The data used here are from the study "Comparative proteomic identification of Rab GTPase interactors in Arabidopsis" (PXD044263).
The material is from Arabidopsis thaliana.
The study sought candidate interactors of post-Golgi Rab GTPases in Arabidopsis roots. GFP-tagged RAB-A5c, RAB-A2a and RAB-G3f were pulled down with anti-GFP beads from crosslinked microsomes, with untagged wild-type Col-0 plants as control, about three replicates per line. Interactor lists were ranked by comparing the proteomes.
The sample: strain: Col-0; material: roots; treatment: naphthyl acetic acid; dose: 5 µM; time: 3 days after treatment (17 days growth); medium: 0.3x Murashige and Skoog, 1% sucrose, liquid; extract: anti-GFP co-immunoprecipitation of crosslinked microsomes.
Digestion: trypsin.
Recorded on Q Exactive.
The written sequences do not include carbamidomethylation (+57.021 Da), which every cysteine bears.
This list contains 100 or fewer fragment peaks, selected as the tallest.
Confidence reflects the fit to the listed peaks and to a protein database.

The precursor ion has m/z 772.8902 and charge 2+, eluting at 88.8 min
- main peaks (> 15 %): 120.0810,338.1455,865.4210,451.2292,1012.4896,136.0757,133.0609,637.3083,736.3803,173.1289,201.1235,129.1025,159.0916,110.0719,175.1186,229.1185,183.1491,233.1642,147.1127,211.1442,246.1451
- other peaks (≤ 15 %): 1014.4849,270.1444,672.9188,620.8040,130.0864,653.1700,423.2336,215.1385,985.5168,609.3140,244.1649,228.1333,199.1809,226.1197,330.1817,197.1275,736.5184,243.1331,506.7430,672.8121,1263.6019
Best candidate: AEHIWVEFLSSLN (confidence 99%)
PTMs: none
Calculated mass: 1543.7671 Da
Share of listed intensity explained: 71%
Bond coverage: 8 of 12
Precursor neutral mass: 1543.766 Da
Ions assigned: 110.0719 -> imm(H), 120.0810 -> imm(F), 133.0609 -> y1, 159.0916 -> imm(W), 173.1289 -> int LS-28, 201.1235 -> int LS, 228.1333 -> y2-18, 229.1185 -> y2-17, 246.1451 -> y2, 338.1455 -> b3, 423.2336 -> a4, 451.2292 -> b4, 506.7430 -> b8^2, 609.3140 -> a5, 637.3083 -> b5, 736.3803 -> b6, 865.4210 -> b7, 1012.4896 -> b8